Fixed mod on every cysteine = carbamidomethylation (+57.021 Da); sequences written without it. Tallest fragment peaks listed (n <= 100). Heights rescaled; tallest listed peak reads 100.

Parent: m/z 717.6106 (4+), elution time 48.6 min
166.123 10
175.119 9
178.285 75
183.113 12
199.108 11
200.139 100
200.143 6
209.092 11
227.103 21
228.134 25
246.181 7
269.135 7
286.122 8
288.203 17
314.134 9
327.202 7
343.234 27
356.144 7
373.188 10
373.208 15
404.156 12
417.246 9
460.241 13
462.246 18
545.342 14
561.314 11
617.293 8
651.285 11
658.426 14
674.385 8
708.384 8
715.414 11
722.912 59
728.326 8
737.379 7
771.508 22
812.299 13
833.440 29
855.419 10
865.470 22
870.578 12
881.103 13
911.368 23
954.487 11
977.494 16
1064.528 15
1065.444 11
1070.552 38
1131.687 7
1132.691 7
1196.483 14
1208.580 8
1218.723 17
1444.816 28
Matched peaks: 175.12 y1 +R, 288.20 y2 +I, 417.25 y3 +E, 545.34 y4 +K, 658.43 y5 +L, 771.51 y6 +L, 870.58 y7 +V, 1131.69 y9 +FN, 1218.72 y10 +S, 674.39 y11++ +E, 1444.82 y12 +P, 722.91 y12++, 865.47 y15++ +PGM, 228.13 b2 +NI, 327.20 b3 +V, 200.14 a2, 199.11 internal EP-CO, 209.09 internal EP-H2O, 227.10 internal EP, 286.12 internal PGM, 314.13 internal PES, 1132.69 y9 isotope
Match: NIVDGNHQMEPGMPESFNVLLKEIR
Match confidence: 0.99
Formula: C124H199N35O39S2
Calculated monoisotopic mass: 2866.4106 Da
Precursor error: +0.9 ppm
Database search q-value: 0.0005
Protein match: DNA-directed RNA polymerase subunit beta (rpoB, P0A8V4)
Residues: 1307-1331
Observed mass: 2866.413 Da
Order not fixed by the main ion series: N1-I2, D4-E10, P11-M13, F17-N18

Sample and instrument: The sample was taken from Escherichia coli. Conditions of this sample: run type: fraction series; strain: K12; material: affinity pull-down eluate from cell lysate; genotype: SPA-tagged yacL; treatment: anti-FLAG pull-down, bait YacL; extract: sulfo-SDA crosslinked tryptic peptides, peptide size exclusion fraction; fraction: SEC fraction 06. Cleaved with trypsin. Source instrument: Orbitrap Fusion Lumos.